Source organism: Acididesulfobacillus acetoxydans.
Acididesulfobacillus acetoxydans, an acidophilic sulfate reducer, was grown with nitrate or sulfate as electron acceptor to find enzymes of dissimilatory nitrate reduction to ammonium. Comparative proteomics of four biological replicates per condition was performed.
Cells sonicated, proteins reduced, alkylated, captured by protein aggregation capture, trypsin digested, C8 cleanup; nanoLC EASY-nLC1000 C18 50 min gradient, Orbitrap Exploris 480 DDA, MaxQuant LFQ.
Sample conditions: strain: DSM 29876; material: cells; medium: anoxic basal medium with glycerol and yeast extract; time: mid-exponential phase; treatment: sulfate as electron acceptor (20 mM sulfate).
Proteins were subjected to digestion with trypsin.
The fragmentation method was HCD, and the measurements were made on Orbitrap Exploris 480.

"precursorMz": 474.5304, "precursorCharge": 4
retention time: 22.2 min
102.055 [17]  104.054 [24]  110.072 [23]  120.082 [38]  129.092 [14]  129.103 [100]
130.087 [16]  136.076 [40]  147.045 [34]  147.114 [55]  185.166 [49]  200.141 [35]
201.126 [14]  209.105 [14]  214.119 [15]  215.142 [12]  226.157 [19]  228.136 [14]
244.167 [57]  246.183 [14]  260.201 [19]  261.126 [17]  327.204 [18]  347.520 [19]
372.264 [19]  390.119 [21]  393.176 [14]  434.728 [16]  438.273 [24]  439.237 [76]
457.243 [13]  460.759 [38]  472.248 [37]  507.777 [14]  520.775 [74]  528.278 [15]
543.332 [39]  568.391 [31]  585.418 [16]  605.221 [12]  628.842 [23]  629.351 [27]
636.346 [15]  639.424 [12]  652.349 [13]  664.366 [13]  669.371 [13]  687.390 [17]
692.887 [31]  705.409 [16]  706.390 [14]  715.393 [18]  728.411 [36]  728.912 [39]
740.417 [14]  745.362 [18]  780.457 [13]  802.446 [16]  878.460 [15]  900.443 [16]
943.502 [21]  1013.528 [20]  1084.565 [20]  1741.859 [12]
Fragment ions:
ion	m/z
y1	147.114
y2	244.167
y5	652.349
y6	780.457
y7	943.502
y8²⁺	507.777
y10²⁺	628.842
y11²⁺	664.366
b5	568.391
b6	639.424
y1-H2O	129.103
y1-NH3	130.087
y2-H2O	226.157
b4-NH3	438.273
int LVN	327.204
imm(E)	102.055
imm(H)	110.072
imm(Y)	136.076
ID: KLVNIAIEAYKHRDPK [very high]
Modified residues: none
Calculated mass: 1894.0789 Da
Precursor error: +7.2 ppm
Cleavages seen: 8 of 15
Organism: Acididesulfobacillus acetoxydans
Neutral mass: 1894.092 Da
Order not fixed by the main ion series: K1-I5, I7-E8, H12-D14